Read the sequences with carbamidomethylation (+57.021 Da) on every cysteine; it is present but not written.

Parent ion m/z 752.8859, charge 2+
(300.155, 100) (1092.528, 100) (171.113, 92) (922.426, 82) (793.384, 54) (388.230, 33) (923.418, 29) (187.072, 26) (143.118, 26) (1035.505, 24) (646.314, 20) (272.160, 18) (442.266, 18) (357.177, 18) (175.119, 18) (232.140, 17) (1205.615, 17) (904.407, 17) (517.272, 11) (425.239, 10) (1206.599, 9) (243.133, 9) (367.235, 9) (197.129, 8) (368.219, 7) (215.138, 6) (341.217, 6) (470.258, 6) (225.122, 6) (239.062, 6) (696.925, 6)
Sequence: LGELGIEFEEGVGR, 99%
Modifications: none
Chemical formula: C66H105N17O23
Mass error: +0.2 ppm
Intensity explained: 89%
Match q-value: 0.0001
Precursor neutral mass: 1503.757 Da
Stretches of unproven order: L1-G2, G11-V12
Peak labels:
- a2+, 143.118
- b2+, 171.113
- y1+, 175.119
- int(GE), 187.072
- int(EL-CO), 215.138
- int(EL-H2O), 225.122
- y2+, 232.140
- int(EL), 243.133
- a3+, 272.160
- b3+, 300.155
- int(GELG), 357.177
- y4+, 388.230
- a5+, 442.266
- b5+, 470.258
- y5+, 517.272
- y6+, 646.314
- y7+, 793.384
- y8-H2O+, 904.407
- y8+, 922.426
- y9+, 1035.505
- y10+, 1092.528
- y11+, 1205.615

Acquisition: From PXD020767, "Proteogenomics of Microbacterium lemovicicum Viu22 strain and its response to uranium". Species sampled: Microbacterium sp. LEw-1055. Recorded for this sample: strain: Viu22. Enzymatic digestion was performed using trypsin. Tandem mass spectra were obtained on Q Exactive HF.